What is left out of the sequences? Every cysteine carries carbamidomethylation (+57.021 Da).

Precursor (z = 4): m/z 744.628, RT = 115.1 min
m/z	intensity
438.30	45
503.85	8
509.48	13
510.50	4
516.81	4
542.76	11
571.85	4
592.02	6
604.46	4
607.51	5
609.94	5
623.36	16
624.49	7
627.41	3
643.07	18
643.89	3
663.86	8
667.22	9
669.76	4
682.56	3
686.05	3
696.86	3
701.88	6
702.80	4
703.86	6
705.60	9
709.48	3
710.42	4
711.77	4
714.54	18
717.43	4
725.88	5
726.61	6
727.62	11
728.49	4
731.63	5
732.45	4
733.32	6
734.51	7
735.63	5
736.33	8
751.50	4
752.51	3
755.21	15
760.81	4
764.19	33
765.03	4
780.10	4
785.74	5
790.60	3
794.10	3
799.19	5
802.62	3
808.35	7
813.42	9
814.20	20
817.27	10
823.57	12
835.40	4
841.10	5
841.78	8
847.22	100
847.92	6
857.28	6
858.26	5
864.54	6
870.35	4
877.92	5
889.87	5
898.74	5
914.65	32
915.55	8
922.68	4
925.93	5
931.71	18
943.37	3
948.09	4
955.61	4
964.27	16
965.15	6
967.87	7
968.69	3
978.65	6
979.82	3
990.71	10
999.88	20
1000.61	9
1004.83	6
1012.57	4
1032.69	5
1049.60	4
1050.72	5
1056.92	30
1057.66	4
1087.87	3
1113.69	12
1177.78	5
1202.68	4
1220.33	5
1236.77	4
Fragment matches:
y(4): 438.30
y(5): 509.48
y(6): 623.36
y(7): 751.50
y(8): 864.54
y(9): 978.65
y(10): 1049.60
b(12) 2+: 663.86
b(13) 2+: 714.54
b(14) 2+: 764.19
b(15) 2+: 813.42
b(15) 3+: 542.76
b(17) 2+: 914.65
b(18) 2+: 964.27
b(18) 3+: 643.07
b(19) 2+: 999.88
b(20) 2+: 1056.92
b(24) 3+: 847.22
b(19)-H2O 2+: 990.71
y(5) 13C: 510.50
y(6) 13C: 624.49
y(9) 13C: 979.82
Potential peptides:
- FR(+10.01)DSVHSGMDALTVVSDVANIQNAPGVR(+10.01) (confidence 99%)
Mods: a heavy SILAC label on R2 and a heavy SILAC label on R28; Formula: C113[13C]12H203N31[15N]8O42S; Calculated mass: 2974.4834 Da; Matched intensity: 48%; From protein: Ribonucleoside-diphosphate reductase (nrdE, A0A0H3KF30); Species: Staphylococcus aureus; Neutral mass: 2974.483 Da

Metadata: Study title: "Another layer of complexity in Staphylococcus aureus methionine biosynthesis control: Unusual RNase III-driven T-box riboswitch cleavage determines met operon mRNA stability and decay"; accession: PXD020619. The specimen is from Staphylococcus aureus subsp. aureus str. Newman. Protease: trypsin. The peptide ions were fragmented by CID. Fragments were measured at unit resolution, so match them within 0.5 m/z.